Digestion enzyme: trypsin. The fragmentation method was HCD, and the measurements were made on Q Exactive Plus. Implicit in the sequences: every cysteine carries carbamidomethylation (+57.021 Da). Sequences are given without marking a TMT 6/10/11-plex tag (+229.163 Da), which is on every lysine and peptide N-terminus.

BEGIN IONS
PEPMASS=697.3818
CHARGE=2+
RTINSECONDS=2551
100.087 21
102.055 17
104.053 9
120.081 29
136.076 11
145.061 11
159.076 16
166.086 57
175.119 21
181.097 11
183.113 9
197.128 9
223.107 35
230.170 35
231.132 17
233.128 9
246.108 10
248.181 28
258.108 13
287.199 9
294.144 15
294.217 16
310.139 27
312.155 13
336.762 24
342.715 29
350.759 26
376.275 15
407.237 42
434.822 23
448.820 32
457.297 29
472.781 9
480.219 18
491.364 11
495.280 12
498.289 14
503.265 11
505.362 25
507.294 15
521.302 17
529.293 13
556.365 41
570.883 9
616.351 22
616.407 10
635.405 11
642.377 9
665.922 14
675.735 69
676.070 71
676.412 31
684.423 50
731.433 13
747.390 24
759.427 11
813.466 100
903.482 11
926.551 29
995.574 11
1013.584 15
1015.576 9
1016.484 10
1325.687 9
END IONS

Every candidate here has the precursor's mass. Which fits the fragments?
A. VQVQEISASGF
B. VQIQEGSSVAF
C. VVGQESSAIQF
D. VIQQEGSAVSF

VQVQEISASGF, labeled A. In terms of matched b and y ions, the counts are 9 for A, 2 for B, 3 for C and 1 for D.

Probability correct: 99%
Matched peaks: Imm-E at 102.055, Imm-F at 120.081, y1 at 166.086, y2 at 223.107, intact tag at 230.170, internal-SAS at 246.108, y3 at 310.139, b2 at 457.297, b3 at 556.365, b4 at 684.423, b5 at 813.466, b6 at 926.551, b7-H2O at 995.574, b7 at 1013.584